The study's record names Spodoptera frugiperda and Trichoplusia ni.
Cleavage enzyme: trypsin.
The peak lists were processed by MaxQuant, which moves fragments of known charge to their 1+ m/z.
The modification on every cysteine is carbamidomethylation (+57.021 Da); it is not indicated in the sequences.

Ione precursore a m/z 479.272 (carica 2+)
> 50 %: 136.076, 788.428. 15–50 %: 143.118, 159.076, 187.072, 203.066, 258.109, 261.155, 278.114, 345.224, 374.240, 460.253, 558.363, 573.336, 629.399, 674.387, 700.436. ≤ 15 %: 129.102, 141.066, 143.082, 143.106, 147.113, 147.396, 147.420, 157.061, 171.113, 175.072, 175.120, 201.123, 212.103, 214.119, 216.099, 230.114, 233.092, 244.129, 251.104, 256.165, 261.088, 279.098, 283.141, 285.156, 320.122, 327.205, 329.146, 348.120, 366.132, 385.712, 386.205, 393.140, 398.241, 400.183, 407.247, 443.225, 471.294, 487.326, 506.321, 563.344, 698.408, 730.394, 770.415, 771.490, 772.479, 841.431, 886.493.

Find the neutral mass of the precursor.
A neutral mass of 956.529 Da follows from (m/z − 1.00728) × 2.

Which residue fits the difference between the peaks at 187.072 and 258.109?
Gap: 71.037 | Match: alanine (A) | Residue mass: 71.037

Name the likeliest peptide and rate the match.
ADAAAAIINK
Certainty: confident
Lower-ranked matches: none in contention

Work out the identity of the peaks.
y1 +K 147.113, y2 +N 261.155, y3 +I 374.240, y4 +I 487.326, y5 +A 558.363, y6 +A 629.399, y7 +A 700.436, y9 +DA 886.493, b2 +AD 187.072, b3 +A 258.109, b4 +A 329.146, b5 +A 400.183, y1-18 129.102, y2-17 244.129, a2 159.076, a3 230.114, int. AAA 214.119, int. AAI 256.165, int. AAAA 285.156, int. AAAI 327.205

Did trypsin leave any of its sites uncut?
The peptide contains none.

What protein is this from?
Antichymotrypsin-1-like isoform X6 (LOC113502733, A0A7E5WHV3, Trichoplusia ni), residues 150 to 159.